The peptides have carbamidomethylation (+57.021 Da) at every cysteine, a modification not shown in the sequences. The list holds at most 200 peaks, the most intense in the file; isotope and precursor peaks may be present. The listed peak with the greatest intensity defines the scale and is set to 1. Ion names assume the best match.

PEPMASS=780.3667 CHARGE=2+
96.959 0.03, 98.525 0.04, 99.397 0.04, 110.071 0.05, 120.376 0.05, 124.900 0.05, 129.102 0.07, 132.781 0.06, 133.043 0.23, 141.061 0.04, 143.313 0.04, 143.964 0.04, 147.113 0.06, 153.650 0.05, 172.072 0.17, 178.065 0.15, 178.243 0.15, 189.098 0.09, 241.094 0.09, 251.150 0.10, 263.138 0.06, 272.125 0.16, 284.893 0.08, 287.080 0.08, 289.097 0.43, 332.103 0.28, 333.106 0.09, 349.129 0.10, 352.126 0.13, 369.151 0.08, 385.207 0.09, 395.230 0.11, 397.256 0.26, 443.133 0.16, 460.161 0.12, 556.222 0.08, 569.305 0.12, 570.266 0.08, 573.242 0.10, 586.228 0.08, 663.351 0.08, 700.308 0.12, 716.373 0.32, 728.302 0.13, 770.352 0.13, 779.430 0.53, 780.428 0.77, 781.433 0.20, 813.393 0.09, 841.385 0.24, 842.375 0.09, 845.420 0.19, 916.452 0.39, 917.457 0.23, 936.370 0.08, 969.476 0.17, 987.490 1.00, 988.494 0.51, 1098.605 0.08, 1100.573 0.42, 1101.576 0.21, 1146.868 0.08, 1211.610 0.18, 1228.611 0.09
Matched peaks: y9 = 987.490; y9 M+1 = 988.494; CQ internal = 289.097; y10 = 1100.573; y8 = 916.452; y6 = 716.373; b3 = 332.103; y3 = 397.256; y8 M+1 = 917.457; C(cam) immonium = 133.043; y10 M+1 = 1101.576; y7 = 845.420; y11-NH3 = 1211.610; b2 = 172.072; y9-H2O = 969.476; AAE internal = 272.125; b4-NH3 = 443.133; b4 = 460.161; y5 = 569.305; b5 = 573.242; HI internal = 251.150; b3 M+1 = 333.106; IAAE internal = 385.207; b5-NH3 = 556.222; y1-H2O = 129.102; y1 = 147.113; H immonium = 110.071
Proposed peptide: GNCQIAAEFGDHIK [99%]
Modified residues: only the fixed ones | Elemental formula: C66H102N20O22S | Theoretical neutral mass: 1558.7198 Da | Share of listed intensity explained: 58% | Precursor neutral mass: 1558.719 Da

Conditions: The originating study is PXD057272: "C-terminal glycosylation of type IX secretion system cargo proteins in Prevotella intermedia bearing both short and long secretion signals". Taxon: Prevotella intermedia ATCC 25611 = DSM 20706. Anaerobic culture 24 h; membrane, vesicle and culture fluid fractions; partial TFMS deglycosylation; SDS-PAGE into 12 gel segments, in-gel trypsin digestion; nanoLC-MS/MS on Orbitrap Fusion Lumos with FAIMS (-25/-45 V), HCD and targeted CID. Experimental condition: strain: ATCC 25611; medium: brain-heart infusion and tryptic soy broth with hemin, vitamin K and cysteine; time: 24 h growth. The digestion used trypsin. The measurements were made on Orbitrap Fusion Lumos.